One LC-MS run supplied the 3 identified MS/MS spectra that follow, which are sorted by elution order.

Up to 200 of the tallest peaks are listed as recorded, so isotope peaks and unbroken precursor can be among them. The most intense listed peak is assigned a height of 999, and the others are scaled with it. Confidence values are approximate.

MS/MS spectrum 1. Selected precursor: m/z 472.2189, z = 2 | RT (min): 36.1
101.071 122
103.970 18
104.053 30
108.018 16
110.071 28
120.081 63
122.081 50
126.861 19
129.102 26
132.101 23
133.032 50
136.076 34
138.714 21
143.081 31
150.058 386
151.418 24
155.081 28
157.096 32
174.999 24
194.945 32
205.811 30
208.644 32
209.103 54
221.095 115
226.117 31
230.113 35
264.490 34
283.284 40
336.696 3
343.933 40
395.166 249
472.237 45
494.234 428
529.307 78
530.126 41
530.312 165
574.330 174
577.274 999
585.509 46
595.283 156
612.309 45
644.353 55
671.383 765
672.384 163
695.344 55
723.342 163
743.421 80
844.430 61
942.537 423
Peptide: HAADVTQAM
Conf.: confident
Next best: none
Fragment annotation:
101.071: Q immonium
104.053: M immonium
110.071: H immonium
143.081: internal AA
150.058: y1
209.103: b2
221.095: y2
230.113: internal TQ
395.166: b4
494.234: b5
577.274: b6-H2O
595.283: b6
695.344: a7
723.342: b7

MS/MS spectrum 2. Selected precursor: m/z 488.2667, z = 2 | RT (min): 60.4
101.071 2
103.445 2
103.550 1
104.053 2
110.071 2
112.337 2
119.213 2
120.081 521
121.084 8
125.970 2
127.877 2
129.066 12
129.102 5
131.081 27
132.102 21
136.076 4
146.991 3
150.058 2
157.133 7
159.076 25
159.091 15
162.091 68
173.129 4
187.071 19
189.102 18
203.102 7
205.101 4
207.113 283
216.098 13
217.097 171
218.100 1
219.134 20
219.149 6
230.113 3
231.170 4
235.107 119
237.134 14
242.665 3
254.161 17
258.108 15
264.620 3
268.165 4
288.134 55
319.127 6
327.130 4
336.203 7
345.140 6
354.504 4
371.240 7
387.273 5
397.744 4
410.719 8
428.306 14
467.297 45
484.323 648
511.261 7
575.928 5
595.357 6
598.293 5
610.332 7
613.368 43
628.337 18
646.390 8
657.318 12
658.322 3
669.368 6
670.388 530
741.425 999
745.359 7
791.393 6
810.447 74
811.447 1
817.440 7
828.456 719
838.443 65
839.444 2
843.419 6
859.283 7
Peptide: FSAGEPRVL
Conf.: confident
Next best: none
Fragment annotation:
101.071: internal AG-CO
120.081: F immonium
121.084: F immonium isotope
129.066: internal AG
131.081: internal SA-CO
132.102: y1
159.076: internal SA
187.071: internal GE
207.113: a2
216.098: internal SAG
217.097: b2-H2O
218.100: b2-H2O isotope
231.170: y2
235.107: b2
242.665: y4++
254.161: internal PR
258.108: internal AGE
288.134: b3-H2O
345.140: internal SAGE
387.273: y3
467.297: y4-NH3
484.323: y4
595.357: y5-H2O
613.368: y5
670.388: y6
741.425: y7
745.359: b7
810.447: y8-H2O
811.447: y8-H2O isotope
828.456: y8

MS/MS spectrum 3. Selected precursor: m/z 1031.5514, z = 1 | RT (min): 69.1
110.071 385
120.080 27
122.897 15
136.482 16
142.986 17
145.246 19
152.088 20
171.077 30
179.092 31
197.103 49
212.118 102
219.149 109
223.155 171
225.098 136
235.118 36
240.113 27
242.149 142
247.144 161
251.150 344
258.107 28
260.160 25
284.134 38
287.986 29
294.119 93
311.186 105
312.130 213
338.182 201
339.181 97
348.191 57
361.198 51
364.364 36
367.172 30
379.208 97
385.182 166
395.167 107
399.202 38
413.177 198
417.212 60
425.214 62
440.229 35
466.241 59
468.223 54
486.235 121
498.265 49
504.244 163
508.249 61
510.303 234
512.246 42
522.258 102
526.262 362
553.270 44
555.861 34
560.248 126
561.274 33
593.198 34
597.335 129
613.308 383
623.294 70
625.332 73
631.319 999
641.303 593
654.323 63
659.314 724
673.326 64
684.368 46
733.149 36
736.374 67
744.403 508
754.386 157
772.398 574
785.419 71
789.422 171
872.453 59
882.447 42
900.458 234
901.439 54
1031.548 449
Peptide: FVTSSHLQL
Conf.: confident
Next best: none
Fragment annotation:
110.071: H immonium
120.080: F immonium
219.149: a2
242.149: y2-H2O
247.144: b2
260.160: y2
294.119: internal SSH-H2O
312.130: internal SSH
338.182: internal SHL
348.191: b3
379.208: internal HLQ
413.177: internal TSSH
417.212: b4-H2O
425.214: internal SSHL
466.241: internal SHLQ
504.244: b5-H2O
510.303: y4
522.258: b5
597.335: y5
631.319: a6
641.303: b6-H2O
659.314: b6
684.368: y6
744.403: a7
754.386: b7-H2O
772.398: b7
785.419: y7
882.447: b8-H2O
900.458: b8
1031.548: p

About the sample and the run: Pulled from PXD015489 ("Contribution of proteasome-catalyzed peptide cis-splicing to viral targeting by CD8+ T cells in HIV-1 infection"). The sample was taken from Homo sapiens. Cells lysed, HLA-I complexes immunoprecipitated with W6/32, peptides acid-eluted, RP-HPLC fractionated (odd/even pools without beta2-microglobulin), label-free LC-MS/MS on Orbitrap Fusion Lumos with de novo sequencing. Experimental condition: strain: CD4.221 HLA-C*03:03 transfectant; material: B cell line cells; treatment: HIV-1 NL4-3 infection; extract: HLA class I-bound peptides (W6/32 immunoprecipitation). Protease: none. MS/MS acquired on Orbitrap Fusion Lumos.